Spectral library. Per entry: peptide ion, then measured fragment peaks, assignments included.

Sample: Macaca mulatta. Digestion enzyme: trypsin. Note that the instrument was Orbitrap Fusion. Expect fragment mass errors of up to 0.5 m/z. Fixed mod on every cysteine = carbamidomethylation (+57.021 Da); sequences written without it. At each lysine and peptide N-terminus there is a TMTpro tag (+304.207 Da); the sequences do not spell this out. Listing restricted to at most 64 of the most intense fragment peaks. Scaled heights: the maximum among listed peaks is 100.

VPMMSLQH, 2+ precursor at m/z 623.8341
266.9	3	?
267.2	3	?
310.3	5	?
376.3	4	a1
404.3	31	b1
405.2	4	b1 iso1
416.7	8	?
425.7	3	?
451.3	9	?
473.3	5	a2
484.3	4	y4
510.7	10	?
511.2	5	?
514.9	5	?
519.7	8	?
520.3	5	?
522.4	3	?
566.9	2	?
567.3	31	?
567.8	18	?
568.4	3	?
576.3	12	?
576.8	6	?
592.8	3	?
600.9	4	?
601.4	5	?
605.8	5	?
606.4	4	?
612.3	2	?
614.8	31	precursor-H2O++
615.3	28	y5
615.8	7	?
619.4	18	?
632.4	7	b3
688.3	6	?
693.4	12	?
693.9	5	?
713.7	3	?
718.5	4	?
763.4	17	b4
764.4	3	b4 iso1
832.4	13	b5-H2O
833.5	3	b5-H2O iso1
843.4	29	y7
844.2	4	?
844.6	6	?
850.5	16	b5
851.5	3	b5 iso1
945.6	6	b6-H2O
946.6	4	b6-H2O iso1
963.6	30	b6
964.5	6	b6 iso1
973.5	3	?
974.7	4	?
1063.7	3	a7
1085.7	3	?
1088.6	3	?
1089.6	3	?
1090.6	6	?
1091.7	100	b7
1092.7	26	b7 iso1
1093.6	4	?
1250.7	4	?
1251.8	3	?
Conf.: 99%

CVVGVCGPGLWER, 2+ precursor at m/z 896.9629
465.3	46	b1
473.3	11	y3-NH3
536.4	18	a2
564.3	48	b2
635.4	17	a3
637.4	16	?
638.4	51	?
639.4	11	?
663.5	56	b3
664.4	16	b3 iso1
720.4	24	b4
734.9	12	?
814.5	22	y7
819.5	36	b5
851.5	22	?
856.0	12	?
860.2	18	?
860.7	15	?
876.7	12	?
877.4	17	?
880.3	13	?
906.4	13	?
930.0	12	?
931.7	20	?
944.8	21	?
955.6	11	?
956.0	14	?
957.5	15	y8-NH3
964.6	12	?
967.6	11	?
968.8	12	?
971.2	15	?
974.5	41	y8
977.3	12	?
979.5	22	b6
981.3	19	?
990.1	13	?
999.4	26	?
1008.3	12	?
1021.2	15	?
1036.5	15	b7
1041.3	12	?
1073.6	20	y9
1105.2	11	?
1130.6	100	y10
1131.5	21	y10 iso1
1229.7	45	y11
1230.7	22	y11 iso1
1303.8	15	b10
1328.9	49	y12
1329.9	12	y12 iso1
1563.9	15	?
1618.9	17	b12
1630.9	14	?
1631.9	31	?
1632.9	57	?
1633.8	27	?
1634.9	25	?
1635.9	46	?
1636.9	33	?
1637.9	66	?
1638.9	40	?
1639.5	12	?
1639.9	14	?
Conf.: 99%